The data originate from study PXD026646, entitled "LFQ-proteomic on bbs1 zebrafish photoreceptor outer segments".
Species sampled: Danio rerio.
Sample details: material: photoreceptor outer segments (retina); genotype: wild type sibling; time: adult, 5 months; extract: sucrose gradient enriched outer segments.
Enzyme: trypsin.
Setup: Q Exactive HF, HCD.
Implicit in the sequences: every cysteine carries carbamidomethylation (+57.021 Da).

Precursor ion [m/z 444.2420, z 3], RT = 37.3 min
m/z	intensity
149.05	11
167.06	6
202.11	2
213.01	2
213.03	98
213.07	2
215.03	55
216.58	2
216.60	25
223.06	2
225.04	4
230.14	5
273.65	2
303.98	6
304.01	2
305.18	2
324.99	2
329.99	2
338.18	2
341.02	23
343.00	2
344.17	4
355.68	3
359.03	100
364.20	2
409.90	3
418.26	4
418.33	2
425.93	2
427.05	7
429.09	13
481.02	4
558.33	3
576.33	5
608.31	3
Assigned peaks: {"576.33": "y6", "418.26": "y4", "608.31": "b6", "558.33": "y6-H2O", "305.18": "y3", "338.18": "b3"}
Top hit: VTHVNGFGTITGK - highly likely, 90%
Modifications: none
Chemical formula: C59H95N17O18
Precursor error: +0.1 ppm
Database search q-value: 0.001
Protein match: Dihydrolipoyl dehydrogenase (dldh, Q803L1)
Order not fixed by the main ion series: V1-H3, V4-G6, G8-T9, T11-K13